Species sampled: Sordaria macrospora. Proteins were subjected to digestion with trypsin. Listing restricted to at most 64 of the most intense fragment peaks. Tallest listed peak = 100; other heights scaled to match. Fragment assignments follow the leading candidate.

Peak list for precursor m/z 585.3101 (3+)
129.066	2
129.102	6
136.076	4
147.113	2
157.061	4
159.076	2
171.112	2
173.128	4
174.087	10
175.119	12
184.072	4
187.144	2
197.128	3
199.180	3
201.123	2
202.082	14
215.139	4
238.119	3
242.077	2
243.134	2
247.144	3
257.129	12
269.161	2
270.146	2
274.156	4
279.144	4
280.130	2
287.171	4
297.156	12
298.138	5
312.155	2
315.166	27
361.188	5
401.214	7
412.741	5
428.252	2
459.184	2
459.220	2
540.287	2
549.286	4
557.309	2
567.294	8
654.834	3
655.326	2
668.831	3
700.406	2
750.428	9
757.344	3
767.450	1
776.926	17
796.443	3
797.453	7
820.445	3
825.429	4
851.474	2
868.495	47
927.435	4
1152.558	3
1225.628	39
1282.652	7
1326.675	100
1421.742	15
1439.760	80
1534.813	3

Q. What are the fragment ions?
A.
internal GA 129.07
internal TG 159.08
internal SL-CO 173.13
a2 174.09
y1 175.12
b2-H2O 184.07
internal LT-CO 187.14
internal LT-H2O 197.13
internal SL 201.12
b2 202.08
internal LT 215.14
a3 287.17
b3-H2O 297.16
b3-NH3 298.14
b3 315.17
y3 401.21
b4 428.25
y4-NH3 540.29
y9++ 549.29
y12-H2O++ 654.83
y12-NH3++ 655.33
y6-NH3 750.43
y6 767.45
y14++ 776.93
y15++ 820.45
y7-NH3 851.47
y7 868.50
y11 1225.63
y12 1326.68
y13-H2O 1421.74
y13 1439.76

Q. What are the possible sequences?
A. NSLLTGANDTPIRPER
Probability: 99%
Not ruled out: none close